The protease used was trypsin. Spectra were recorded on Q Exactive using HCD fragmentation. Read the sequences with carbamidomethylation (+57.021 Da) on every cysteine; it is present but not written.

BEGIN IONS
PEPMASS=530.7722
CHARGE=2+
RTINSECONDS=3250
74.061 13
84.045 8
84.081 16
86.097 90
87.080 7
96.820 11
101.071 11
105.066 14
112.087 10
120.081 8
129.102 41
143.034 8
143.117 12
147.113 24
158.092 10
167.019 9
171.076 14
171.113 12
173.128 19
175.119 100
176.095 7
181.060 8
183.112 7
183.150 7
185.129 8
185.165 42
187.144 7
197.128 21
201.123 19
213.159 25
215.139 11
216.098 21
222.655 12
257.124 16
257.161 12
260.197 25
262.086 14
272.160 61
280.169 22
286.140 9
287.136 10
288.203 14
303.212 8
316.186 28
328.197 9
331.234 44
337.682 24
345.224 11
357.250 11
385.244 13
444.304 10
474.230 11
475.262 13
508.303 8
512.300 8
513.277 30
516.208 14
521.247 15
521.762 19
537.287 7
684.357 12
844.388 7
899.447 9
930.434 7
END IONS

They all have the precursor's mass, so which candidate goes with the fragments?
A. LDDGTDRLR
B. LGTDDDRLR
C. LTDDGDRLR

Result: B, LGTDDDRLR.

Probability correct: 99%
Peak labels: 74.061: imm. T | 86.097: imm. L/I | 112.087: imm. R-NH3 | 143.117: a2 | 158.092: y1-NH3 | 171.113: b2 | 175.119: y1 | 272.160: b3 | 280.169: y4^2+ | 288.203: y2 | 337.682: y5^2+ | 444.304: y3 | 474.230: y8^2+ | 521.762: prec-H2O^2+ | 930.434: y8-NH3